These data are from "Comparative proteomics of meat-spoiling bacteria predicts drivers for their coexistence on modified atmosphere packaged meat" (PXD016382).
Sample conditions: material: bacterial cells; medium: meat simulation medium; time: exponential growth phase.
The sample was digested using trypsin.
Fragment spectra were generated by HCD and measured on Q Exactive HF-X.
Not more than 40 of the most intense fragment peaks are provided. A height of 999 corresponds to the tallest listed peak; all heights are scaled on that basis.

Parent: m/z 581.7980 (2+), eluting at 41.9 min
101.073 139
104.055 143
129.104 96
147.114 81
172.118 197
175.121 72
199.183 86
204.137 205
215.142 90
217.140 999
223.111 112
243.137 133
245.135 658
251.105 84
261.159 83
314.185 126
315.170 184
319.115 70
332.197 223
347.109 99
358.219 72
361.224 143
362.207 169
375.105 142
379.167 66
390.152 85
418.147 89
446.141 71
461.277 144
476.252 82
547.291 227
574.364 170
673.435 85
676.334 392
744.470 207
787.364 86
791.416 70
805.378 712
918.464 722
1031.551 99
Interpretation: MLIEEADVSR (99%)
Modifications: none
Monoisotopic mass: 1161.5700 Da
Bond coverage: 8 of 9
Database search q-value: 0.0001
Precursor neutral mass: 1161.581 Da
Peak assignments: {"104.055": "immonium M", "175.121": "y1", "215.142": "int IE-CO", "217.140": "a2", "243.137": "int IE", "245.135": "b2", "358.219": "b3", "361.224": "y3", "476.252": "y4", "547.291": "y5", "676.334": "y6", "787.364": "y7-H2O", "805.378": "y7", "918.464": "y8", "1031.551": "y9"}